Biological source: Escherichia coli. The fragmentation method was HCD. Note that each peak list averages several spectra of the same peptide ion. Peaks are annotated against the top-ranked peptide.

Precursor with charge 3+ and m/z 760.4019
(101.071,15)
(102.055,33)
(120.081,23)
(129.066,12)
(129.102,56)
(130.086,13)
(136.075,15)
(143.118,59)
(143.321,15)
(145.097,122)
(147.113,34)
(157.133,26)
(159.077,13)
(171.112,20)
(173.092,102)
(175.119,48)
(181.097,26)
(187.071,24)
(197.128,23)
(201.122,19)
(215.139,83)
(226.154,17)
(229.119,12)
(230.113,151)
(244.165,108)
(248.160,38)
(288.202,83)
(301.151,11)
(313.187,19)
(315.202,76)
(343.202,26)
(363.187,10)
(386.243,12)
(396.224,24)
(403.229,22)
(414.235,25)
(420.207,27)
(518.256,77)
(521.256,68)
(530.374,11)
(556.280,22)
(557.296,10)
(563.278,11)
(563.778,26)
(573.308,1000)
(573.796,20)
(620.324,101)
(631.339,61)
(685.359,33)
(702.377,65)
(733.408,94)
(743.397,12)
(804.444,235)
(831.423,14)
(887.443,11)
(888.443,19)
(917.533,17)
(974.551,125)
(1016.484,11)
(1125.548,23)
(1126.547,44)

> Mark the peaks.
- y1+ +K, 147.113
- y2+ +T, 248.160
- y3+ +D, 363.187
- y4+ +G, 420.207
- y5+ +T, 521.256
- y6+ +V, 620.324
- y7+ +I, 733.408
- y8+ +A, 804.444
- y9+ +I, 917.533
- y10+ +G, 974.551
- b2+ +AV, 171.112
- y1-H2O+, 129.102
- y1-NH3+, 130.086
- y3-H2O++, 173.092
- a2+, 143.118
- int. TAG, 230.113
- int. AGIA, 313.187
- int. TAGI, 343.202
- imm E, 102.055

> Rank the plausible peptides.
- AVVTSM(ox)AETARTAGIAIVTGDTK: 99%

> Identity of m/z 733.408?
The ion observed at m/z 733.408 is y7+. It represents the last 7 residues (IVTGDTK), charge 1+.

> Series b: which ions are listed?
b2.

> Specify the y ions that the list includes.
y1, y2, y3, y4, y5, y6, y7, y8, y9 and y10.